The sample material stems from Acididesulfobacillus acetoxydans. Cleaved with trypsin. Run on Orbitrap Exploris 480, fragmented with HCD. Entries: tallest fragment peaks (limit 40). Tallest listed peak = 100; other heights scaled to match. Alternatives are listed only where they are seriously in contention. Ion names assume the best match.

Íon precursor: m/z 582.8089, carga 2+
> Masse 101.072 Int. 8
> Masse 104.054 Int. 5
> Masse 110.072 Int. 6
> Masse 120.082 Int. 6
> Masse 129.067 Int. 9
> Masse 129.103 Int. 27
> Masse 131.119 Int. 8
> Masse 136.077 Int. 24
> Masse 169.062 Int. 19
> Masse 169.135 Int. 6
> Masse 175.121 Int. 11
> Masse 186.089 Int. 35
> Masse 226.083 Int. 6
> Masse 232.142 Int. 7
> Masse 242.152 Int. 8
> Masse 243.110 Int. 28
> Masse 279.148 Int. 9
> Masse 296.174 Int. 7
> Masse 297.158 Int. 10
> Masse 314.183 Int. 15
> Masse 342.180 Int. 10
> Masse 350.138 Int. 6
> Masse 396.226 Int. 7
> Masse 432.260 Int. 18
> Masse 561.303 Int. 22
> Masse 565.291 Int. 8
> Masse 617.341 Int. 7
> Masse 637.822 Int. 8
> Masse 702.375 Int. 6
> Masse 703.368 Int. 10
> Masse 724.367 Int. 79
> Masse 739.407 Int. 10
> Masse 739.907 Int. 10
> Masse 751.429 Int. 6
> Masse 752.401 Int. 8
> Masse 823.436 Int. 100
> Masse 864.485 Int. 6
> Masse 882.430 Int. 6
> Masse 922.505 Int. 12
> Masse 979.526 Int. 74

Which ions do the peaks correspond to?
immonium Q (101.072), immonium Y (136.077), b2-NH3+ (169.062), y1+ (175.121), b2+ (186.089), b3-NH3+ (226.083), y2+ (232.142), b3+ (243.110), a4+ (314.183), b4+ (342.180), y4+ (432.260), y5+ (561.303), y6+ (724.367), y7+ (823.436), y8+ (922.505), y9+ (979.526)

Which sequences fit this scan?
GQGVVYESIGR
Estimated probability: 0.99
Runners-up: -

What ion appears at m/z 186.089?
The identity of the m/z 186.089 peak is b2+: the first 2 residues (GQ), charge 1+.

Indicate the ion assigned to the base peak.
Peak at m/z 823.436, assigned y7+: the last 7 residues (VYESIGR), charge 1+.